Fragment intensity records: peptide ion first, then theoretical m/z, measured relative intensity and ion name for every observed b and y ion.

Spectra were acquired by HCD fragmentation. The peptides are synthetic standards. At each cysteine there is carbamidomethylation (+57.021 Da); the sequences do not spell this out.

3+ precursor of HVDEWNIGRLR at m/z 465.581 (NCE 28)
175.119|5 [y1]
237.135|21 [b2]
288.203|2 [y2]
307.708|1 [y5²⁺]
334.145|3 [b5²⁺]
352.162|3 [b3]
364.730|1 [y6²⁺]
391.167|1 [b6²⁺]
457.770|17 [y7²⁺]
481.204|5 [b4]
501.326|4 [y4]
522.291|27 [y8²⁺]
554.270|2 [b9²⁺]
579.804|100 [y9²⁺]
610.812|2 [b10²⁺]
629.339|82 [y10²⁺]
667.283|1 [b5]
728.453|1 [y6]
781.326|3 [b6]

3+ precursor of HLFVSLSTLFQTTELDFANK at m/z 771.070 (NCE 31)
131.081|7 [y2²⁺]
147.113|54 [y1]
240.134|8 [y4²⁺]
251.150|100 [b2]
261.156|72 [y2]
332.193|54 [y3]
349.205|11 [b6²⁺]
392.721|8 [b7²⁺]
398.219|39 [b3]
479.261|78 [y4]
497.287|54 [b4]
573.321|10 [b10²⁺]
584.319|54 [b5]
594.288|68 [y5]
697.403|68 [b6]
707.372|82 [y6]
784.435|33 [b7]
836.415|56 [y7]
885.483|64 [b8]
937.463|89 [y8]
998.567|64 [b9]
1038.510|99 [y9]
1145.635|31 [b10]
1166.569|26 [y10]
1313.637|28 [y11]

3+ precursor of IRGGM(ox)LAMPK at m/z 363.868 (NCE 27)
147.113|19 [y1]
192.621|3 [b4²⁺]
244.166|100 [y2]
266.139|15 [b5²⁺]
270.192|2 [b2]
280.167|1 [y5²⁺]
322.681|3 [b6²⁺]
358.200|2 [b7²⁺]
375.206|25 [y3]
384.235|33 [b4]
446.243|26 [y4]
488.757|3 [y9²⁺]
531.271|43 [b5]
559.327|13 [y5]
644.355|15 [b6]
715.392|4 [b7]